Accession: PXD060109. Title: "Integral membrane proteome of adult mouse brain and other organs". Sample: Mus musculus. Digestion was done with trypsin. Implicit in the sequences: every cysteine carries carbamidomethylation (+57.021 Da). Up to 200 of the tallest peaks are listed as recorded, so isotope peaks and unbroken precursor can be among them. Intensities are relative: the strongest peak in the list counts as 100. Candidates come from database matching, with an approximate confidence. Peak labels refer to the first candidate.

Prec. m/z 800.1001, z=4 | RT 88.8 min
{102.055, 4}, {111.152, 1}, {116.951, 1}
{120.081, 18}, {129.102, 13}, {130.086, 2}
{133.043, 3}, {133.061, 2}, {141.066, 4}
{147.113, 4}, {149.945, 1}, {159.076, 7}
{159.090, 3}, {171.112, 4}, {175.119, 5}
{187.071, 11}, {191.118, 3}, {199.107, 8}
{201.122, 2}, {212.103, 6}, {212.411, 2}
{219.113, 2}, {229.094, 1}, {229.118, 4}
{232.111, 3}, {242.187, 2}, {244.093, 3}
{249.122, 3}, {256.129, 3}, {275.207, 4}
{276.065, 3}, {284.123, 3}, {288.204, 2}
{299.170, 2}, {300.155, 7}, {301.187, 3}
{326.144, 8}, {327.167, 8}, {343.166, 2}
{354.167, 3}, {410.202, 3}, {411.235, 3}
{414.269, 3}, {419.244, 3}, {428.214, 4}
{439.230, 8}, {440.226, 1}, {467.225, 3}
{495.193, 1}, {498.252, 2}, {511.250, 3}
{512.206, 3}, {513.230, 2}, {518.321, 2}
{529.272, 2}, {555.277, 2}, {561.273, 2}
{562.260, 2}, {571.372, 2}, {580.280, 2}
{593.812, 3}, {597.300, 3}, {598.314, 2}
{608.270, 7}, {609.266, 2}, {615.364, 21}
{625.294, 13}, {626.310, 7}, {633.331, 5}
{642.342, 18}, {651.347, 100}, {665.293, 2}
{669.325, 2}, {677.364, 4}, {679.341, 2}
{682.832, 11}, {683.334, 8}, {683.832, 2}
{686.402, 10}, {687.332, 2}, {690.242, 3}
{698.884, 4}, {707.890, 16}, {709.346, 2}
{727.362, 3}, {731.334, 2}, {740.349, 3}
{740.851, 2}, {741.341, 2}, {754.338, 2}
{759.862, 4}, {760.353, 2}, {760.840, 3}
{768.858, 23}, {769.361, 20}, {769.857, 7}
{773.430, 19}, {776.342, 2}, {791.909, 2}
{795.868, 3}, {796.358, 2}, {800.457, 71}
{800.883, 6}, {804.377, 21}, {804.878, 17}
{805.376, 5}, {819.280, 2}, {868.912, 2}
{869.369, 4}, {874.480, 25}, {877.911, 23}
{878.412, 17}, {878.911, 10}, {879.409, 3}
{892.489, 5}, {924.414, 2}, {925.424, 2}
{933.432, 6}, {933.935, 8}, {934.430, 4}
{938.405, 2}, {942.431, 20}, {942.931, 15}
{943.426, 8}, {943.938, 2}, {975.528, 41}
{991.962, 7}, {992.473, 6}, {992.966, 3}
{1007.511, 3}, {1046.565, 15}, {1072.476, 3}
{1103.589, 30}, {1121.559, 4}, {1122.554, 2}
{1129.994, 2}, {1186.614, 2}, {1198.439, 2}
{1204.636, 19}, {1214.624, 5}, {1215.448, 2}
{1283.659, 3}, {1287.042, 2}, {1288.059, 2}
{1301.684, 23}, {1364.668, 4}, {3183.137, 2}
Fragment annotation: 874.480 [y7-H2O]; 768.858 [y13^2]; 877.911 [y15^2]; 804.377 [y14^2]; 942.431 [y16^2]; 769.361 [y13^2+i]; 120.081 [F immonium]; 804.878 [y14^2+i]; 878.412 [y15^2+i]; 942.931 [y16^2+i]; 129.102 [y1-H2O]; 625.294 [b6]; 187.071 [b2]; 682.832 [y11^2]; 878.911 [y15^2+2i]; 683.334 [y11^2+i]; 439.230 [int PNNI]; 943.426 [y16^2+2i]; 933.935 [y16-H2O^2+i]; 326.144 [int PNN]; 608.270 [b6-NH3]; 769.857 [y13^2+2i]; 300.155 [int IGE]; 159.076 [a2]; 991.962 [y17^2]; 992.473 [y17^2+i]; 933.432 [y16-H2O^2]; 805.376 [y14^2+2i]; 892.489 [y7]; 102.055 [E immonium]; 1121.559 [y9]; 1364.668 [y11]; 275.207 [y2]; 677.364 [y5]; 934.430 [y16-H2O^2+2i]; 147.113 [y1]; 256.129 [a3]; 133.043 [C(cam) immonium]; 795.868 [y14-NH3^2]; 512.206 [b5]; 597.300 [a6]; 740.349 [y12^2]; 992.966 [y17^2+2i]; 159.090 [W immonium]; 284.123 [b3]; 244.093 [int AGD]; 879.409 [y15^2+3i]; 1007.511 [y8]; 665.293 [b7-NH3]; 1122.554 [y9+i]; 1215.448 [b11]; 868.912 [y15-H2O^2]; 1287.042 [y22^2]; 1198.439 [b11-NH3]; 731.334 [y12-H2O^2]; 683.832 [y11^2+2i]; 740.851 [y12^2+i]; 130.086 [y1-NH3]
Proposed sequence: GEPNNIGEEDCVEFAGDGWNDSKCELKK
P(correct): 99%
Theoretical neutral mass: 3196.3714 Da; Explained intensity: 42%; Bonds covered: 17 of 27; Observed mass: 3196.371 Da; Residues the ladder does not order: G1-E2, G7-C11, G18-W19, S22-K23, C24-L26